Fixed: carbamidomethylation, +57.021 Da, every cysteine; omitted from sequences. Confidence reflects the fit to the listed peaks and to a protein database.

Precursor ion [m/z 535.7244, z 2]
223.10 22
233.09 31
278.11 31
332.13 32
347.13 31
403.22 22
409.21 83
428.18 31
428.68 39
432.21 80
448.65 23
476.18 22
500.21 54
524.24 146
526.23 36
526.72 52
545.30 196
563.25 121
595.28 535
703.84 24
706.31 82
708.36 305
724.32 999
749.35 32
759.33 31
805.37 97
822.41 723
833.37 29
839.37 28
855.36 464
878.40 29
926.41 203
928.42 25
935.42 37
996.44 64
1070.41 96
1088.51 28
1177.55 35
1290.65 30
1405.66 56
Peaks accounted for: 347.13 [b4]; 409.21 [y3]; 428.18 [y7(2+)]; 476.18 [b5]; 524.24 [y4]; 526.72 [precursor-H2O(2+)]; 595.28 [y5]; 706.31 [y6-H2O]; 724.32 [y6]; 855.36 [y7]; 926.41 [y8]
Assignment: SGAMEADFSR
Confidence in the match: 0.99
Precursor mass error: -14.6 ppm
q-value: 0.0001
Taxon: Periconia digitata

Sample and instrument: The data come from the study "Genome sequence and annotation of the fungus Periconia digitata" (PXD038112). The sample is from Periconia digitata. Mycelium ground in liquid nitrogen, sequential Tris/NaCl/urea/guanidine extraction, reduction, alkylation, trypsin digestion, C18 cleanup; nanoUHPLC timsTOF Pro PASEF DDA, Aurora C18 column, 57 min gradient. Conditions of this sample: strain: Y3 (CNCM I-4278); material: mycelium. The digest was prepared with trypsin. Spectra were acquired on timsTOF Pro.